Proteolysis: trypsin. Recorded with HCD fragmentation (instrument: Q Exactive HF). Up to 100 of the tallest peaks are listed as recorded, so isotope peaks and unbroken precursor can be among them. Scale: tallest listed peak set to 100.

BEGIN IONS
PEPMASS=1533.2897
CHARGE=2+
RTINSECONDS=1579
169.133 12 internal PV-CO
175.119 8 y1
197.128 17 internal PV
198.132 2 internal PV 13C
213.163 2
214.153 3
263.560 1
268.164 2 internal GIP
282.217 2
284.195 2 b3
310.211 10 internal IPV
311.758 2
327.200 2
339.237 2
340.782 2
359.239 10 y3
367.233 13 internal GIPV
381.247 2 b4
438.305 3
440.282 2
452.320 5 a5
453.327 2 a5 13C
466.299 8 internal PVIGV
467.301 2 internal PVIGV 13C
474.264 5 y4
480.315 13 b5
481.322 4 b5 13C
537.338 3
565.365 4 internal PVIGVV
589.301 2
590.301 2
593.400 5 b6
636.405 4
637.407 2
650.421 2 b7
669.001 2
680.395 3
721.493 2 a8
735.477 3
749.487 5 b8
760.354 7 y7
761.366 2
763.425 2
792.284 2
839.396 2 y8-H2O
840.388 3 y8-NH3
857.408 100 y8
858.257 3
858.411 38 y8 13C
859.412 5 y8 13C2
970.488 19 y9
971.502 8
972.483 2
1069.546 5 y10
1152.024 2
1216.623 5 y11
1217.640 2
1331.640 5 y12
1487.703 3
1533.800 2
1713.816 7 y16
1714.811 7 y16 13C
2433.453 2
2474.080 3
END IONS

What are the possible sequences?
- LGIPVIGVVDTNSSPEGVDFVIPGNDDAIR - almost certain